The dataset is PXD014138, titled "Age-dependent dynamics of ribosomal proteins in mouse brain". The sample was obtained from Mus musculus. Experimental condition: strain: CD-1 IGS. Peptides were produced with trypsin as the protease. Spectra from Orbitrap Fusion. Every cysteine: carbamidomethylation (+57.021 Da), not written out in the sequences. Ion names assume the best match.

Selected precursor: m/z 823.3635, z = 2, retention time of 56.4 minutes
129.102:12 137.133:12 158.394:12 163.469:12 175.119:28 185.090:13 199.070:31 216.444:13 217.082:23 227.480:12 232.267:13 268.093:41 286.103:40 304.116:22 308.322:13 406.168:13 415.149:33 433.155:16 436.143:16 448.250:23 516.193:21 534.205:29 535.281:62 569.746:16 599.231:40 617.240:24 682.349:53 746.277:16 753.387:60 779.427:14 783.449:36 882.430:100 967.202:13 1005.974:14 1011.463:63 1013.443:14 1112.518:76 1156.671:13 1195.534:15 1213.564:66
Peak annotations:
  882.430 y8
  1112.518 y10
  1213.564 y11
  1011.463 y9
  535.281 y5
  753.387 y7
  682.349 y6
  286.103 b3-H2O
  415.149 b4-H2O
  199.070 b2-H2O
  534.205 b5
  175.119 y1
  617.240 b6-H2O
  217.082 b2
  448.250 y4
  304.116 b3
  516.193 b5-H2O
  746.277 b7-H2O
  433.155 b4
Putative IDs:
1) (+27.99)-STSETTEEAFSSSVR - 85%
2) none of these - 15%
Elemental formula: C66H104N18O31 | Calculated monoisotopic mass: 1644.7115 Da | Precursor error: +0.6 ppm | Intensity explained: 69% | Bond coverage: 11 of 14 | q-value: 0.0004 | Protein match: MICOS complex subunit Mic60 (Immt, Q8CAQ8) | Position in protein: 180-194 | Species: Mus musculus | Observed mass: 1644.712 Da